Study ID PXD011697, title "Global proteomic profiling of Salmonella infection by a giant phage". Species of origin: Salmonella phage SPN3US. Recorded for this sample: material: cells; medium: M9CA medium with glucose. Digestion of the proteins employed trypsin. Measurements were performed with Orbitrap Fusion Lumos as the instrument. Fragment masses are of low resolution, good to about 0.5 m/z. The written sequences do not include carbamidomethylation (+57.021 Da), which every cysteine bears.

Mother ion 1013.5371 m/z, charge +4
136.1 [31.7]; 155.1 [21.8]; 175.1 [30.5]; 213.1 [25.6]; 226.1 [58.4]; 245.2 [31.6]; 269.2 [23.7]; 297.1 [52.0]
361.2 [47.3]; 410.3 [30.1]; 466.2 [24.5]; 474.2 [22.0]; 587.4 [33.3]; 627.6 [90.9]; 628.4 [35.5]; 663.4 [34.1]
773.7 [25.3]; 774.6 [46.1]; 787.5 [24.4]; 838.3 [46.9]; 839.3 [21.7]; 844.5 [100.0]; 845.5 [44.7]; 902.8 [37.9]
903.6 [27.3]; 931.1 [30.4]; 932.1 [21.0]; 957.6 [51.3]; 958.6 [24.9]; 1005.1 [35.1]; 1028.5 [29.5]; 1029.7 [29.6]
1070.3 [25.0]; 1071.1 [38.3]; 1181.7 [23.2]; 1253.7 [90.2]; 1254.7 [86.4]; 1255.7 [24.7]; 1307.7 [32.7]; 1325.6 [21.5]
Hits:
#1 RLN[+0.9840]LFQLSAHPGIVQEGYDETDEIAPGAALGSLLLSVR | 60%
#2 RLNLFQ[+0.9840]LSAHPGIVQEGYDETDEIAPGAALGSLLLSVR | 10%
#3 RLNLFQLSAHPGIVQEGYDETDEIAPGAALGSLLLSVR as its M+1 isotope | 10%
#4 R[+0.9840]LNLFQLSAHPGIVQEGYDETDEIAPGAALGSLLLSVR | 5%
Fragment annotation for the first candidate:
136.1 Y immonium
175.1 y1
361.2 y3
474.2 y4
587.4 y5
627.6 y13++
774.6 b14++
787.5 y7
838.3 b15++
844.5 y8
845.5 y8 M+1
957.6 y9
958.6 y9 M+1
1028.5 y10
1070.3 b19++ or b30+++
1181.7 b10
1253.7 y13
1254.7 y13 M+1
1307.7 b23++